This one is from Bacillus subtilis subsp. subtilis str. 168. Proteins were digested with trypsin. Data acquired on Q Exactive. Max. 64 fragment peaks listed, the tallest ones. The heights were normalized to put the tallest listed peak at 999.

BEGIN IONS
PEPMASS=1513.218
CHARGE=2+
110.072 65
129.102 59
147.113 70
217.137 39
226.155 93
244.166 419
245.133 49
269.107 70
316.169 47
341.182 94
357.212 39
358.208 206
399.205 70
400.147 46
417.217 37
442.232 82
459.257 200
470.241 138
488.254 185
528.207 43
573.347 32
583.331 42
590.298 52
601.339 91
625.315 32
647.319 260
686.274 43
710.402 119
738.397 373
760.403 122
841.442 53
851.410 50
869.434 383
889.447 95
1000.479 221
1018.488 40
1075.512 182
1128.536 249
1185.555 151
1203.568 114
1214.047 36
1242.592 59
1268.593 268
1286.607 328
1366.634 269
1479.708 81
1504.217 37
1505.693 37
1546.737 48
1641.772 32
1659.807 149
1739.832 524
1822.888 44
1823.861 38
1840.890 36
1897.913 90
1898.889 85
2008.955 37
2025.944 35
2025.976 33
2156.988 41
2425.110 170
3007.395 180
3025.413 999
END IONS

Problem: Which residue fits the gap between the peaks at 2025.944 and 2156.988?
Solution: gap=131.044; residue=methionine (M); residue mass=131.040

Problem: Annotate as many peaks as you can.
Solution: 147.113 is y1, 244.166 is y2, 358.208 is y3, 459.257 is y4, 590.298 is y5, 647.319 is y6, 760.403 is y7, 889.447 is y8, 1018.488 is y9, 1075.512 is y10, 1203.568 is y11, 1366.634 is y12, 1479.708 is y13, 1739.832 is y15, 1840.890 is y16, 1897.913 is y17, 2025.944 is y18, 2156.988 is y19, 2425.110 is y21, 245.133 is b2, 316.169 is b3, 417.217 is b4, 488.254 is b5, 601.339 is b6, 738.397 is b7, 869.434 is b8, 1000.479 is b9, 1128.536 is b10, 1185.555 is b11, 1286.607 is b12, 1546.737 is b14, 1659.807 is b15, 129.102 is y1-H2O, 226.155 is y2-H2O, 341.182 is y3-NH3, 442.232 is y4-NH3, 1823.861 is y16-NH3, 399.205 is b4-H2O, 470.241 is b5-H2O, 583.331 is b6-H2O, 1268.593 is b12-H2O, 217.137 is a2, 573.347 is a6, 710.402 is a7, 841.442 is a8, 1504.217 is parent-H2O^2, 269.107 is internal-HM, 357.212 is internal-LATA, 400.147 is internal-HMM, 528.207 is internal-HMMQ, 110.072 is immonium H

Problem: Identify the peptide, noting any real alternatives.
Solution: {"MLATAIHMMQGTPYIYQGEELGMTNPK": "99%"}

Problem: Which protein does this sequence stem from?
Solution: Trehalose-6-phosphate hydrolase (treA, P39795), residues 350 to 376.